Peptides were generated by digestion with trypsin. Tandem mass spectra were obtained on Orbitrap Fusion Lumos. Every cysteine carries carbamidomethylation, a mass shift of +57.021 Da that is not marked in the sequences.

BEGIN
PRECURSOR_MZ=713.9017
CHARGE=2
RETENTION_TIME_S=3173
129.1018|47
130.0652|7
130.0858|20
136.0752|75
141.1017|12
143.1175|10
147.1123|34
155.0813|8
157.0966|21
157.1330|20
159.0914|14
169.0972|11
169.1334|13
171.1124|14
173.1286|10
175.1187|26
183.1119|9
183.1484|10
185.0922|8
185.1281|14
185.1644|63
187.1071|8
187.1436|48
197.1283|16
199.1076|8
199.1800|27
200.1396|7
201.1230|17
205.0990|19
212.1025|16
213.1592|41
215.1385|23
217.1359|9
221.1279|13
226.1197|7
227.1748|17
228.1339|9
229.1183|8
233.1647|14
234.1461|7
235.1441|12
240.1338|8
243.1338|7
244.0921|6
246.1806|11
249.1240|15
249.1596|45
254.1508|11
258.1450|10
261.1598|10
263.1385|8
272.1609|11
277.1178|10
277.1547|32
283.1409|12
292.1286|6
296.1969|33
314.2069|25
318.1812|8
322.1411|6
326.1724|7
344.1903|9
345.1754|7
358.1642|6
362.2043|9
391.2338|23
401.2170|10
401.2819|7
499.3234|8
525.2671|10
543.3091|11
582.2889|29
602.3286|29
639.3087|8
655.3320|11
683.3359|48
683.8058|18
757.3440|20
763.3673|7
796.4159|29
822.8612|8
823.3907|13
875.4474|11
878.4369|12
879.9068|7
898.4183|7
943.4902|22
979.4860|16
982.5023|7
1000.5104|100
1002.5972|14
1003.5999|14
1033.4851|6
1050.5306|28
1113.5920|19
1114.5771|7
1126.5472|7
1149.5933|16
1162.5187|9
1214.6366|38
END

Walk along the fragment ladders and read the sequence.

The neutral mass is 1425.789 Da for the 2+ precursor at m/z 713.9017.

y-ion ladder, read starting at the C-terminus, from H2O plus a proton (19.018):
y1 147.1123: +128.0945 = K
y2 234.1461: +87.0338 = S
y3 362.2043: +128.0582 = Q
y4 525.2671: +163.0628 = Y
y5 582.2889: +57.0218 = G
y6 683.3359: +101.0470 = T
y7 796.4159: +113.0800 = L/I
y8 943.4902: +147.0743 = F
y9 1000.5104: +57.0202 = G
y10 1113.5920: +113.0816 = L/I
y11 1214.6366: +101.0446 = T
Subtracting the last y ion from MH+: 212.16 = a gap that may be L/I + V (this step gives no order)

We read the b series from the N-terminus, starting from a proton (1.007):
b2 213.1592: +212.1519 = a gap that may be L/I + V (this step gives no order)
b3 314.2069: +101.0477 = T

What the steps support is [gap 212.1519]TLGFLTGYQSK; they leave the rest open. Read L as L or I.

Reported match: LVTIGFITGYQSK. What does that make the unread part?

LV weighs 212.152, for the gap of 212.1519.
Peptide mass: 1425.787 Da (calculated).

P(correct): 99%
Peaks accounted for: y1 +K (147.11), y2 +S (234.15), y3 +Q (362.20), y4 +Y (525.27), y5 +G (582.29), y6 +T (683.34), y7 +I (796.42), y8 +F (943.49), y9 +G (1000.51), y10 +I (1113.59), y11 +T (1214.64), b2 +LV (213.16), b3 +T (314.21), y1-H2O (129.10), y1-NH3 (130.09), y3-H2O (344.19), y3-NH3 (345.18), y9-H2O (982.50), b3-H2O (296.20), a2 (185.16), internal-TIG-H2O (254.15), internal-TIG (272.16), internal-IGF (318.18), internal-TGY (322.14), immonium Y (136.08)